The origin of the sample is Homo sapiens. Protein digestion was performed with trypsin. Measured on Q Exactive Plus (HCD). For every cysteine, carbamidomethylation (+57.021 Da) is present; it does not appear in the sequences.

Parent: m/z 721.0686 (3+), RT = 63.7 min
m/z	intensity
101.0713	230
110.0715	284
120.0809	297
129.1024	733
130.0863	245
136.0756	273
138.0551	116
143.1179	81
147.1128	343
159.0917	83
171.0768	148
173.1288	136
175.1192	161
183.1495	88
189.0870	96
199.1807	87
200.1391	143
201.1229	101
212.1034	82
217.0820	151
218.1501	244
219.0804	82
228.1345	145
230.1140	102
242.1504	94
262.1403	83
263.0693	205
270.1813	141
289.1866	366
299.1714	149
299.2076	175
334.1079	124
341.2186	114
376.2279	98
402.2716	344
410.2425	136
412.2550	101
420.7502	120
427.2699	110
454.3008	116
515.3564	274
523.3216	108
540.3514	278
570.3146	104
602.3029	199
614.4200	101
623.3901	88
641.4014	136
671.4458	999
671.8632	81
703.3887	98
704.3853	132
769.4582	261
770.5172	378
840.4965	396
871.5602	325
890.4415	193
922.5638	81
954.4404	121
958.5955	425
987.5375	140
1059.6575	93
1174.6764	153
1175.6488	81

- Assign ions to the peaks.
  101.0713: Q immonium, 129.1024: y(1)-18, 130.0863: y(1)-17, 147.1128: y(1), 171.0768: int TS-18, 189.0870: int TS, 200.1391: b(2), 201.1229: y(2)-17, 212.1034: int TQ-18, 217.0820: int DT, 218.1501: y(2), 219.0804: int AM(ox), 228.1345: int VQ, 230.1140: int TQ, 242.1504: int QL, 263.0693: int M(ox)D, 270.1813: int GVL, 289.1866: y(3), 299.1714: int AVQ, 299.2076: b(3), 334.1079: int AM(ox)D, 341.2186: int VQL, 376.2279: b(7)-18^2, 402.2716: y(4), 410.2425: b(4)-17, 412.2550: int AVQL, 420.7502: b(8)^2, 427.2699: b(4), 515.3564: y(5), 523.3216: b(5)-17, 540.3514: b(5), 602.3029: b(11)^2, 614.4200: y(6), 623.3901: b(6)-18, 641.4014: b(6), 671.4458: y(7), 769.4582: b(7), 770.5172: y(8), 840.4965: b(8), 871.5602: y(9), 958.5955: y(10), 987.5375: b(9), 1059.6575: y(11), 1174.6764: y(12)

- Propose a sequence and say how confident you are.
  KAVQLTQAM(ox)DTSTVGVLLAAK (99%)